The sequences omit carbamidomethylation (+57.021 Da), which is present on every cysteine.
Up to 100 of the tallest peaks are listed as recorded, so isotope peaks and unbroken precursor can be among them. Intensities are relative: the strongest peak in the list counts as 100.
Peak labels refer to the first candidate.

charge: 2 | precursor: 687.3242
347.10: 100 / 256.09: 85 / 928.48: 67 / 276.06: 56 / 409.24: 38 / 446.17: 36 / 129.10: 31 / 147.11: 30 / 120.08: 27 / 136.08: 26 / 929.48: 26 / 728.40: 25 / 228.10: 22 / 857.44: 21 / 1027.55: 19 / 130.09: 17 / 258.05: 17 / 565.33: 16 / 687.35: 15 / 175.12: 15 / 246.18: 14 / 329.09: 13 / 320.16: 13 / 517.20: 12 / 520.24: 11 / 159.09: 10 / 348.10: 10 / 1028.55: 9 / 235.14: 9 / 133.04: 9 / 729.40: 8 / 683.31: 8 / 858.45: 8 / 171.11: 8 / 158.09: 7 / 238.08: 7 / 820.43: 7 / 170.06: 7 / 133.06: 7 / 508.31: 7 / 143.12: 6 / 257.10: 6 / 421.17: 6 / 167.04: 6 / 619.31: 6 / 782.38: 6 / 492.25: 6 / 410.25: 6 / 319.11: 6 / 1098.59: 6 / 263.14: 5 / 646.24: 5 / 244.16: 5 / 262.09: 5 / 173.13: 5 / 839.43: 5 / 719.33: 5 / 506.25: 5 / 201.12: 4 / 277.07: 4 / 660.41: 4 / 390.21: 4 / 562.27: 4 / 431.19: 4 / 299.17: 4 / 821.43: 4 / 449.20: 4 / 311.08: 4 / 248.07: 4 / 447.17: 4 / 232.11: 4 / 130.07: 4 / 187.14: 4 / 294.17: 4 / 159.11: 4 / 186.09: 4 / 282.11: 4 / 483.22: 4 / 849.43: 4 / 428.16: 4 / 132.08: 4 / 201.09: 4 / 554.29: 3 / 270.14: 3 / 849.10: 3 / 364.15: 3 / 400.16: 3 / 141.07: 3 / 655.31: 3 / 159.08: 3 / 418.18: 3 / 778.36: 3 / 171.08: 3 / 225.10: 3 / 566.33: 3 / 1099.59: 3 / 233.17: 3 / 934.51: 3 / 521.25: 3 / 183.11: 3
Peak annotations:
| m/z | ion |
|---|---|
| 147.11 | y1 |
| 246.18 | y2 |
| 409.24 | y3 |
| 508.31 | y4 |
| 565.33 | y5 |
| 728.40 | y6 |
| 857.44 | y7 |
| 928.48 | y8 |
| 1027.55 | y9 |
| 1098.59 | y10 |
| 276.06 | b2 |
| 347.10 | b3 |
| 446.17 | b4 |
| 517.20 | b5 |
| 129.10 | y1-H2O |
| 130.09 | y1-NH3 |
| 839.43 | y7-H2O |
| 258.05 | b2-H2O |
| 329.09 | b3-H2O |
| 428.16 | b4-H2O |
| 248.07 | a2 |
| 319.11 | a3 |
| 143.12 | internal AV-CO |
| 171.11 | internal AV |
| 201.09 | internal AE |
| 235.14 | internal VY-CO |
| 263.14 | internal VY |
| 320.16 | internal YGV |
| 364.15 | internal AEY |
| 449.20 | internal EYGV |
| 483.22 | internal YGVY |
| 133.04 | imm C(cam) |
| 136.08 | imm Y |
| 277.07 | b2 iso1 |
| 348.10 | b3 iso1 |
| 410.25 | y3 iso1 |
| 447.17 | b4 iso1 |
| 566.33 | y5 iso1 |
| 729.40 | y6 iso1 |
| 858.45 | y7 iso1 |
| 929.48 | y8 iso1 |
| 1028.55 | y9 iso1 |
| 1099.59 | y10 iso1 |
Potential peptides:
1. [+27.9949]-SCAVAEYGVYVK: moderate
2. S[+27.9949]CAVAEYGVYVK: very weak
The fragments leave the site open.

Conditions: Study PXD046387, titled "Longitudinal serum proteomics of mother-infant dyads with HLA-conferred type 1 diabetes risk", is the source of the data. The sample was taken from Homo sapiens. Serum diluted in 8 M urea, reduced (DTT), alkylated (IAA), trypsin digested, SepPak desalted; 500 ng on EASY-nLC 1200 with 40 cm C18 column, Q Exactive HF, data-dependent top-15 HCD. Proteins were cut into peptides with trypsin. Peptides were fragmented with HCD and the spectra were recorded on Q Exactive HF.